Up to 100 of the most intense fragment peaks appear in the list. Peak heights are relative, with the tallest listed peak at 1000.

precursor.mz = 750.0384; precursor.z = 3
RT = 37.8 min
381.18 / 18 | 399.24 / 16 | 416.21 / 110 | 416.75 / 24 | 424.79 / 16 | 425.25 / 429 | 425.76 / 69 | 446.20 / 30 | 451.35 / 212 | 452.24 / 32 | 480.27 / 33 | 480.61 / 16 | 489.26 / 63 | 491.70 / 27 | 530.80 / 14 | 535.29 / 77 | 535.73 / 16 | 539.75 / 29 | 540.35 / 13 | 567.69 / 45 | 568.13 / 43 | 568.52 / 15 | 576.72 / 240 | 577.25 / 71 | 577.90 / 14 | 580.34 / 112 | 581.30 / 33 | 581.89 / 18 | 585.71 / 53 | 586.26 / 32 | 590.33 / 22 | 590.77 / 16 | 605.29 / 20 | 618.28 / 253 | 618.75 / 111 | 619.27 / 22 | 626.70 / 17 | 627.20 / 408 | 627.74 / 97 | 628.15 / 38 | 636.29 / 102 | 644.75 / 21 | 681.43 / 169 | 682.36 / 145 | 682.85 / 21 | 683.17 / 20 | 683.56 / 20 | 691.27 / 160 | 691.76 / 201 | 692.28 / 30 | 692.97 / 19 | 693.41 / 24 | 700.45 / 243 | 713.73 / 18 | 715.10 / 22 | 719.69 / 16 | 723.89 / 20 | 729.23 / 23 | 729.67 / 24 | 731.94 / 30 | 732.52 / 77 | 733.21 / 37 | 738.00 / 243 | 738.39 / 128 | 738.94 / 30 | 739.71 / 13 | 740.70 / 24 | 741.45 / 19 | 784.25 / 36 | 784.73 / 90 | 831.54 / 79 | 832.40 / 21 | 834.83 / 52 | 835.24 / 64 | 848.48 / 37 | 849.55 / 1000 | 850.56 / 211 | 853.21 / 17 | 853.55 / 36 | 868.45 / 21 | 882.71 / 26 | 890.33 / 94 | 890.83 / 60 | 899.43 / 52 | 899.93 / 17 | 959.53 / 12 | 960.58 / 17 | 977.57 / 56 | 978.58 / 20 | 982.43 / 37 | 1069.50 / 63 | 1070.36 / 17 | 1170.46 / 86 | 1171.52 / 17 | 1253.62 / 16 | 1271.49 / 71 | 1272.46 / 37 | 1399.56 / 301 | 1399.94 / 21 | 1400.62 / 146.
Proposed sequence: (tmtpro)-SDNSC(cam)NSTTQPATEK(tmtpro)
Confidence: very strong, 99%
PTMs: a TMTpro tag on the N-terminus, carbamidomethylation on C5 and a TMTpro tag on K15; Chemical formula: C78[13C]14H152N22[15N]4O36S; Monoisotopic mass: 2247.0934 Da; Error: -0.0 ppm; Backbone bonds with an ion: 9 of 14; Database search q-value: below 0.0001; Protein match: Putative secreted protein (KY5_0950c, A0A291Q380); Organism: Streptomyces formicae
Fragment annotation: 849.55 -> y5, 425.25 -> y5 2+, 627.20 -> b9-H2O 2+, 1399.56 -> b10, 700.45 -> b10 2+, 576.72 -> b8-H2O 2+, 451.35 -> y1, 850.56 -> y5 13C, 691.76 -> b10-H2O 2+ or b10-NH3 2+, 681.43 -> y3, 580.34 -> y2, 636.29 -> b9 2+, 890.33 -> b14-H2O 2+, 784.73 -> b12 2+, 1170.46 -> b8, 831.54 -> y5-H2O, 535.29 -> b7 2+, 1271.49 -> b9, 1069.50 -> b7, 977.57 -> y6, 585.71 -> b8 2+, 834.83 -> b13 2+, 899.43 -> b14 2+, 1272.46 -> b9 13C, 982.43 -> b6, 452.24 -> y1 13C, 539.75 -> y7 2+, 590.33 -> y8 2+, 832.40 -> y5-H2O 13C, 868.45 -> b5, 978.58 -> y6 13C, 1070.36 -> b7 13C, 1171.52 -> b8 13C

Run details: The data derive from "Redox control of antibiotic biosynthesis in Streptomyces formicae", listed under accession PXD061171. This sample is of Streptomyces formicae origin. Recorded for this sample: material: whole-cell biomass; medium: SFM agar; time: 5 days growth. The proteins were cleaved with trypsin. Data were collected with CID fragmentation on Orbitrap Eclipse. Fragment m/z values are accurate only to about 0.5.